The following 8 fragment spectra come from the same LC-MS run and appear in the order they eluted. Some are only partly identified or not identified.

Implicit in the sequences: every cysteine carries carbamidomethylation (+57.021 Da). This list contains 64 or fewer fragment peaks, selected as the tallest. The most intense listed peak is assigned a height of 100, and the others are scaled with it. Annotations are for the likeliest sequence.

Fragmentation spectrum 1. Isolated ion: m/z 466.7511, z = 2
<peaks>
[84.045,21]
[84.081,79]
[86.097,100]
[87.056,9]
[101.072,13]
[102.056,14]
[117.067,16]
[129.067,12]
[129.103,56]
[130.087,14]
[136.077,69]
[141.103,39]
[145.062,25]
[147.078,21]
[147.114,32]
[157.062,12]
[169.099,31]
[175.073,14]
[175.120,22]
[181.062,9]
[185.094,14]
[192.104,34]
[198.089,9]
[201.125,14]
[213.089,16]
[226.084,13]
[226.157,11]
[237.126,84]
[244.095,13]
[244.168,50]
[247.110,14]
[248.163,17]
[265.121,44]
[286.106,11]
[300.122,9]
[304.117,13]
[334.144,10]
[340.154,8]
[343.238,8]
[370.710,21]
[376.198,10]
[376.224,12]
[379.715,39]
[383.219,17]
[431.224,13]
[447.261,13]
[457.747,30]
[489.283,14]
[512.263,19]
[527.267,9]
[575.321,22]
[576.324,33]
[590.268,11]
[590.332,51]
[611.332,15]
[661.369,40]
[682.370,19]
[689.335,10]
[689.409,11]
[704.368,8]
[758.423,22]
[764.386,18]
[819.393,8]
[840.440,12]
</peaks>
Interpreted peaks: 147.114 [y1 +K] | 248.163 [y2 +T] | 376.224 [y4 +GA] | 447.261 [y5 +A] | 575.321 [y7 +GA] | 244.095 [b2 +QD] | 129.103 [y1-H2O] | 130.087 [y1-NH3] | 226.084 [b2-H2O] | 340.154 [b3-NH3] | 101.072 [a1] | 84.045 [Q-NH3 immonium] | 84.081 [K-NH3 immonium] | 86.097 [L/I immonium] | 576.324 [y7 M+1]
Candidate: QDLGAAGATK selected as M+1, probability 85%
Bond coverage: 6 of 9

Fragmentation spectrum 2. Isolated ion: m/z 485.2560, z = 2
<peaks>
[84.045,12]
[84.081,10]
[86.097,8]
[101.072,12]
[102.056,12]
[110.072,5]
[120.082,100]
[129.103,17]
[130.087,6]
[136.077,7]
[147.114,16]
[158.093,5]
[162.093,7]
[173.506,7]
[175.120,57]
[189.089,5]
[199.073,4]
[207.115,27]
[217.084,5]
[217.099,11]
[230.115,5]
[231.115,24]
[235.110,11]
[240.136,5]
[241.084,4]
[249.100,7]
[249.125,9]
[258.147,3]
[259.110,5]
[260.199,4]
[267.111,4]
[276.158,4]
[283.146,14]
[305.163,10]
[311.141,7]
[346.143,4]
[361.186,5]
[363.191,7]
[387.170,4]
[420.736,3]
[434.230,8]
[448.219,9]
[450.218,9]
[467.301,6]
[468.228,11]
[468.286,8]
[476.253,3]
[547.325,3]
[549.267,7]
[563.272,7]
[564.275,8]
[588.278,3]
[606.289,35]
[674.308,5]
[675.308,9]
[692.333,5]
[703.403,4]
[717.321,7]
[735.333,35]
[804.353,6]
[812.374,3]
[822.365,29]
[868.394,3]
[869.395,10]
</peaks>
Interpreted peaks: 147.114 [y1 +K] | 703.403 [y7] | 420.736 [y8^2 +H] | 267.111 [b2 +EH] | 129.103 [y1-H2O] | 130.087 [y1-NH3] | 249.100 [b2-H2O] | 102.056 [a1] | 476.253 [parent-H2O^2] | 84.045 [E-H2O immonium] | 84.081 [K-NH3 immonium] | 86.097 [L/I immonium] | 110.072 [H immonium]
Candidate: EHLEVTGGK, probability 50%

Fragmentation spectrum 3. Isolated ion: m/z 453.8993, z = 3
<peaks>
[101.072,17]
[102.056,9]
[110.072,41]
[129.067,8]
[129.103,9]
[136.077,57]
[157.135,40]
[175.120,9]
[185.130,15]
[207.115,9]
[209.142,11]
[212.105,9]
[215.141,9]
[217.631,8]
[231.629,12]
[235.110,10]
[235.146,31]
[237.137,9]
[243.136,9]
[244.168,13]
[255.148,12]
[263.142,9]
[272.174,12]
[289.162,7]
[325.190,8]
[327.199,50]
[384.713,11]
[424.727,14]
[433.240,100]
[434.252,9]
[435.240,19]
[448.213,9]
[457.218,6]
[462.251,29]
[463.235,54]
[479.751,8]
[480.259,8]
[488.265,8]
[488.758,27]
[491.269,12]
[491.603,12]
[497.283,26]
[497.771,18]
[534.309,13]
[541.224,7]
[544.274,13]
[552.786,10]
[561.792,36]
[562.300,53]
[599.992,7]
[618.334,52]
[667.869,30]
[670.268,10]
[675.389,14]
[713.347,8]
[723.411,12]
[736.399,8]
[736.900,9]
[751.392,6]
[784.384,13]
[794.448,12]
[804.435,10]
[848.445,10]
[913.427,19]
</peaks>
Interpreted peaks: 244.168 [y2 +PK] | 713.347 [y6] | 784.384 [y7 +A] | 913.427 [y8 +E] | 457.218 [y8^2] | 263.142 [b2 +VY] | 129.103 [y1-H2O] | 434.252 [y4-H2O] | 435.240 [y4-NH3] | 448.213 [y8-H2O^2] | 235.146 [a2] | 102.056 [E immonium] | 110.072 [H immonium] | 136.077 [Y immonium]
Candidate: VYAIEATCHAPK, probability 90%
Bond coverage: 5 of 11; From protein: Sterol 24-C-methyltransferase ERG6 (ERG6, P25087)

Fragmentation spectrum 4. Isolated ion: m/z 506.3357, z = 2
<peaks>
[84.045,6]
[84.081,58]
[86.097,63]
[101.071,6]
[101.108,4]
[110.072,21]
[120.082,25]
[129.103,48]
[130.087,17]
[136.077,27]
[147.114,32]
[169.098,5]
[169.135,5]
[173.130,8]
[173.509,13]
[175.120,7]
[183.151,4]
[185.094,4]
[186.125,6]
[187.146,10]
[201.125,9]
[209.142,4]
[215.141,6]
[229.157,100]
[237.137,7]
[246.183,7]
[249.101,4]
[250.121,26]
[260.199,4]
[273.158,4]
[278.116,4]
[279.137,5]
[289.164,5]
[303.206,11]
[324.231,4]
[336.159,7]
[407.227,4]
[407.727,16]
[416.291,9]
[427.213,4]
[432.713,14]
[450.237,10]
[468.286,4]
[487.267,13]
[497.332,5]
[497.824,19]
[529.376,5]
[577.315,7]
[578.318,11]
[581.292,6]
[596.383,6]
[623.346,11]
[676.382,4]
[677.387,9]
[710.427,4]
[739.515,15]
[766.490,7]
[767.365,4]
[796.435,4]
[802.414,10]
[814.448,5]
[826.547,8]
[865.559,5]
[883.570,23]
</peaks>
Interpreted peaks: 147.114 [y1 +K] | 246.183 [y2 +V] | 303.206 [y3 +G] | 416.291 [y4 +I] | 529.376 [y5 +L] | 739.515 [y7 +PL] | 826.547 [y8 +S] | 883.570 [y9 +G] | 186.125 [b2 +KG] | 273.158 [b3 +S] | 596.383 [b6 +PLL] | 766.490 [b8 +IG] | 865.559 [b9 +V] | 129.103 [y1-H2O] | 130.087 [y1-NH3] | 229.157 [y2-NH3] | 169.098 [b2-NH3] | 101.108 [a1] | 497.332 [parent-H2O^2] | 497.824 [parent-NH3^2] | 185.094 [internal SP] | 324.231 [internal PLL] | 84.081 [K-NH3 immonium] | 86.097 [L/I immonium]
Candidate: KGSPLLIGVK, probability 99%
Bond coverage: 8 of 9; From protein: Glutamine--fructose-6-phosphate aminotransferase [isomerizing] (GFA1, P14742)

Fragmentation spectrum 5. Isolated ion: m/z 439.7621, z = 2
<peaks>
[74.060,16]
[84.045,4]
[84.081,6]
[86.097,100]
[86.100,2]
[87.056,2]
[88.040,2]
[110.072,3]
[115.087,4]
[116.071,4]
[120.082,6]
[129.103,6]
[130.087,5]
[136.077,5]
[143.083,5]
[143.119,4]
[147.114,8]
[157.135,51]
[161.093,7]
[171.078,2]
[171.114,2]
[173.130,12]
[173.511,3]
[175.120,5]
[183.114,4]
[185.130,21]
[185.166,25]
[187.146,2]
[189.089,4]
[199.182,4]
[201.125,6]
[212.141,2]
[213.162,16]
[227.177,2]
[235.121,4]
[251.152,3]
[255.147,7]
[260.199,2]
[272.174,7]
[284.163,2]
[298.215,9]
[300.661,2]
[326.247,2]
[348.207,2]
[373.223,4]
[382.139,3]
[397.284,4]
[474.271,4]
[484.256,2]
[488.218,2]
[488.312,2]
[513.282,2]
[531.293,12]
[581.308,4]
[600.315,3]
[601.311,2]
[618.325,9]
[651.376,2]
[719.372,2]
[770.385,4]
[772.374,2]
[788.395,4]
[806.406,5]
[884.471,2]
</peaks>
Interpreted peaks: no ion series assigned
Candidate: no confident match

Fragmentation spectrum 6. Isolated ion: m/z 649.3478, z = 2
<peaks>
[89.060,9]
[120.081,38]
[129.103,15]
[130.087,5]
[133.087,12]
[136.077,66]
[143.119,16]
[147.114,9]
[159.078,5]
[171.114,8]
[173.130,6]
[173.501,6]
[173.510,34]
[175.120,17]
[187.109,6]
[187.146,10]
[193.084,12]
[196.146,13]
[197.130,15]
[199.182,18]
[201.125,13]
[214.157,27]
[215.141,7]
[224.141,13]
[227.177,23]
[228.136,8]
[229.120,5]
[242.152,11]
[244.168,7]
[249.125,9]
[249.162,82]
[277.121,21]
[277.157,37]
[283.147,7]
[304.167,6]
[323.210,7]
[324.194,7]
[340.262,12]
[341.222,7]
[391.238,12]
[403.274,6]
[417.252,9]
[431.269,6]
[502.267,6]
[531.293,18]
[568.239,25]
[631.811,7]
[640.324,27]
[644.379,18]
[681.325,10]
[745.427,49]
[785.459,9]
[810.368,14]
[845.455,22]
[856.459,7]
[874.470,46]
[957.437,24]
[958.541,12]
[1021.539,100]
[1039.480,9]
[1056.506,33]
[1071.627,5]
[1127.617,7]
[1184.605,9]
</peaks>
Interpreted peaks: 175.120 [y1 +R] | 304.167 [y2 +E] | 417.252 [y3 +L] | 531.293 [y4 +N] | 644.379 [y5 +I] | 745.427 [y6 +T] | 874.470 [y7 +E] | 1021.539 [y8 +F] | 1184.605 [y9 +Y] | 277.157 [b2 +LY] | 856.459 [y7-H2O] | 502.267 [y8-H2O^2] | 249.162 [a2] | 187.146 [internal TI-CO] | 197.130 [internal TI-H2O] | 215.141 [internal TI] | 228.136 [internal IN] | 249.125 [internal FE-CO] | 277.121 [internal FE] | 341.222 [internal INL] | 120.081 [F immonium] | 136.077 [Y immonium]
Candidate: LYFETINLER, probability 99%
Bond coverage: 9 of 9; From protein: Multifunctional protein URA2 (URA2, P07259)

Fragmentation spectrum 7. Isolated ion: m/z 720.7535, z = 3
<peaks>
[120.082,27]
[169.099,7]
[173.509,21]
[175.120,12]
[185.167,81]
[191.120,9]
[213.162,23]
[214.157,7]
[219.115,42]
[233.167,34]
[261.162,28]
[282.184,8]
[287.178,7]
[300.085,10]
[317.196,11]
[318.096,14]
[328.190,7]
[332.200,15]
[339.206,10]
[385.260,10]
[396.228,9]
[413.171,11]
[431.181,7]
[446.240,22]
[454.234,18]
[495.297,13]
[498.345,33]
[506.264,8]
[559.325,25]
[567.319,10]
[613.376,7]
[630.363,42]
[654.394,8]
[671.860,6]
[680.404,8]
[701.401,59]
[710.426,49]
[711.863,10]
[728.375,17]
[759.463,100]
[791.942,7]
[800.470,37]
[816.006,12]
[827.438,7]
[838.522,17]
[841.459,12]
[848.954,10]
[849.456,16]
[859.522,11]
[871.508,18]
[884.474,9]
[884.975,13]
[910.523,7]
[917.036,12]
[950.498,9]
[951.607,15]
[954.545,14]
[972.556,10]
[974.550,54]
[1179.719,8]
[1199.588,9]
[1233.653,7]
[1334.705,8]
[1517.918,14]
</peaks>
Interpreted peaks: 175.120 [y1 +R] | 385.260 [y3 +PL] | 498.345 [y4 +I] | 613.376 [y5 +D] | 710.426 [y6 +P] | 838.522 [y7 +K] | 951.607 [y8 +L] | 1179.719 [y10 +DI] | 654.394 [y11^2 +Q] | 1517.918 [y13 +PL] | 759.463 [y13^2] | 816.006 [y14^2 +L] | 859.522 [y15^2 +S] | 917.036 [y16^2 +D] | 974.550 [y17^2 +D] | 213.162 [b2 +LV] | 328.190 [b3 +D] | 185.167 [a2] | 300.085 [internal DDS-H2O] | 318.096 [internal DDS] | 339.206 [internal PLQ] | 431.181 [internal DDSL] | 454.234 [internal PLQD] | 567.319 [internal PLQDI] | 680.404 [internal PLQDIL]
Candidate: LVDDSLPLQDILKPDIPLR, probability 99%
Bond coverage: 14 of 18; From protein: Suppressor of disruption of TFIIS (SDT1, P53078)

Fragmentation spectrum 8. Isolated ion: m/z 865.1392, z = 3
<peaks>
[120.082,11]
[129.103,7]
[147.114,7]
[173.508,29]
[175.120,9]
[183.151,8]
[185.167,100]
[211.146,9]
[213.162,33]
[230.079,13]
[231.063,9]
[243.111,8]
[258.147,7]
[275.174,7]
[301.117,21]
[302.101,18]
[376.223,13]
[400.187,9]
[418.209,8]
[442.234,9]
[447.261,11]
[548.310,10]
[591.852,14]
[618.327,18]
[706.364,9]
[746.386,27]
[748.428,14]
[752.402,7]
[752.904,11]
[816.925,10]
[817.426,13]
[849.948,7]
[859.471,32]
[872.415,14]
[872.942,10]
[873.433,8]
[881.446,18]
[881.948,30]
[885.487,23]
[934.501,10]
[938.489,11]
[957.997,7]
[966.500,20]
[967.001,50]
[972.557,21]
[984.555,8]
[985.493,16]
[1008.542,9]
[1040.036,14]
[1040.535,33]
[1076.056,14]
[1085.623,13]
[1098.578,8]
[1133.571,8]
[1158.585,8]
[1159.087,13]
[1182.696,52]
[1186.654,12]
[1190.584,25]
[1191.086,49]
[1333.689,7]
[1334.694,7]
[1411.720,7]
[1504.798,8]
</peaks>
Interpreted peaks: 175.120 [y1 +R] | 418.209 [y3 +QD] | 618.327 [y5 +SI] | 746.386 [y6 +Q] | 859.471 [y7 +L] | 972.557 [y8 +L] | 1182.696 [y10 +PL] | 591.852 [y10^2] | 748.428 [y13^2 +ANQ] | 872.415 [b8] | 985.493 [b9 +I] | 1098.578 [b10 +L] | 1411.720 [b13 +ANQ]
Candidate: IGTINEEDILANQPLLLQSIQDR, probability 99%
Bond coverage: 10 of 22; From protein: Nucleosome assembly protein (NAP1, P25293)

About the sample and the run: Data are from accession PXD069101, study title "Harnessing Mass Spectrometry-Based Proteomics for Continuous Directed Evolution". Sample origin: Saccharomyces cerevisiae. Yeast OrthoRep populations carrying the Arabidopsis methionine synthases AtMS1 or AtMS2 were continuously evolved under rising selenomethionine in methionine-free medium. Label-free untargeted proteomics compared evolved with unevolved (starter) populations of each enzyme to assess target enzyme abundance and host methionine metabolic adaptation. Experimental condition: method: nano C18 LC, Orbitrap Fusion DDA, label-free. Proteins were proteolysed with trypsin. Tandem mass spectra were obtained by HCD.